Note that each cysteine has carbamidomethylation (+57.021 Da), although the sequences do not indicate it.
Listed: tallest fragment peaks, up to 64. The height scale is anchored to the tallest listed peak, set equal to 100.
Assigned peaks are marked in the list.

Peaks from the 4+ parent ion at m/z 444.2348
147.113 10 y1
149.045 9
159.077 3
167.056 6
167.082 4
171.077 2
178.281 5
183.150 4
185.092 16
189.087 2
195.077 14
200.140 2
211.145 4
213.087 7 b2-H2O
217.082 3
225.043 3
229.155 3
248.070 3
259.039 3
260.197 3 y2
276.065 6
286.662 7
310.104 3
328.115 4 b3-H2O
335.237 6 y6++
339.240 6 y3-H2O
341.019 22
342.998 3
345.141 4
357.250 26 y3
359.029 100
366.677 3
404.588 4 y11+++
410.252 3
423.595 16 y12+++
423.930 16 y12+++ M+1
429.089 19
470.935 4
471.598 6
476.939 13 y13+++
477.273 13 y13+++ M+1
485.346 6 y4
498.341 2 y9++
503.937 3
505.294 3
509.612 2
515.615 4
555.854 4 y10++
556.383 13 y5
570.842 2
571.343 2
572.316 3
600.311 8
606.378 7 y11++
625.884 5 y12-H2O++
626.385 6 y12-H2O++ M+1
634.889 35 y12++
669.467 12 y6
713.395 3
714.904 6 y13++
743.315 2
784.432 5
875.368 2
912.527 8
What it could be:
- ETDCGTDRGILAKPLK (prob. 0.99)
Calculated monoisotopic mass: 1772.9091 Da | Explained intensity: 41% | Bond coverage: 11 of 15 | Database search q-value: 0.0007 | Order taken from the database: E1-D3, R8-I10

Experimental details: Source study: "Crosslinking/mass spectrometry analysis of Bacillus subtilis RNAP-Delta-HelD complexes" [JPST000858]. Experimental condition: organism: Bacillus subtilis; material: purified RNA polymerase complex; genotype: RNAP from helD and rpoE (delta) deletion strain; treatment: HelD added; extract: SEC-enriched crosslinked peptides; fraction: SEC fraction 8. Cleaved with trypsin. Note that the instrument was Orbitrap Fusion Lumos.